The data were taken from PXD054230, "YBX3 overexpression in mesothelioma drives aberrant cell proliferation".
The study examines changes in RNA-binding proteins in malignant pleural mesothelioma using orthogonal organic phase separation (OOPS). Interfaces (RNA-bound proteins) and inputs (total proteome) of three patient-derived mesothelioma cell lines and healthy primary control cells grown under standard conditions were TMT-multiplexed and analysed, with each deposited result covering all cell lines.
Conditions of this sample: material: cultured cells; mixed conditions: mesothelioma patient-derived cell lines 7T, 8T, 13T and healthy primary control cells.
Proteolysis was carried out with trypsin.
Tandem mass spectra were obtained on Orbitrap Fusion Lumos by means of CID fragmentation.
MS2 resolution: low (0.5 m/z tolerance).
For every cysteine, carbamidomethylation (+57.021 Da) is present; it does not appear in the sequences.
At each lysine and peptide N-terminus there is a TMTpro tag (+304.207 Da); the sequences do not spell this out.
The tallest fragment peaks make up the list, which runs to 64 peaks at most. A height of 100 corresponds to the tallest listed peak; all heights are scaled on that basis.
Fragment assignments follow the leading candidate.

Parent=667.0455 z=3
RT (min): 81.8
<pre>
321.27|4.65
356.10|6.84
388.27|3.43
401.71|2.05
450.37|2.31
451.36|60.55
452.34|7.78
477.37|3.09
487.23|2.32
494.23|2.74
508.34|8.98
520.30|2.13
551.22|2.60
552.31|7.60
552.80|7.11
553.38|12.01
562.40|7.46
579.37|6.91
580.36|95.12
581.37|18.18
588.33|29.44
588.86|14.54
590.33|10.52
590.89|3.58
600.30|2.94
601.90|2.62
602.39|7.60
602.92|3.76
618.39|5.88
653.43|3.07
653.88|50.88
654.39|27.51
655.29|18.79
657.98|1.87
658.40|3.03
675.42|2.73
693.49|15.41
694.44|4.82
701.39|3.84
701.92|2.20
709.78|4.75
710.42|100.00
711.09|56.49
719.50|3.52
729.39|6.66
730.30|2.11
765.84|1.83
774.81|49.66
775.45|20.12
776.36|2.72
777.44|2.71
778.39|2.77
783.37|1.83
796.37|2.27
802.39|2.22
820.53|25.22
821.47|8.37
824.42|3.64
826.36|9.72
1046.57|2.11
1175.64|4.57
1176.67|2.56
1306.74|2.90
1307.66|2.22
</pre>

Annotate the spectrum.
{"y1": 451.36, "y2": 580.36, "y3": 693.49, "y4": 824.42, "b3": 618.39, "b4": 719.50, "b5": 820.53, "b7": 1046.57, "b8": 1175.64, "b8 2+": 588.33, "b9": 1306.74, "b9 2+": 653.88, "b10 2+": 710.42, "b11 2+": 774.81, "y2-H2O": 562.40, "y3-H2O": 675.42, "y7 2+ or a3": 590.33, "y1 13C": 452.34, "y2 13C": 581.37, "y3 13C": 694.44, "b5 13C": 821.47, "b8 13C": 1176.67, "b9 13C": 1307.66}

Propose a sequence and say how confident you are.
- LSITTPEEMIEK	high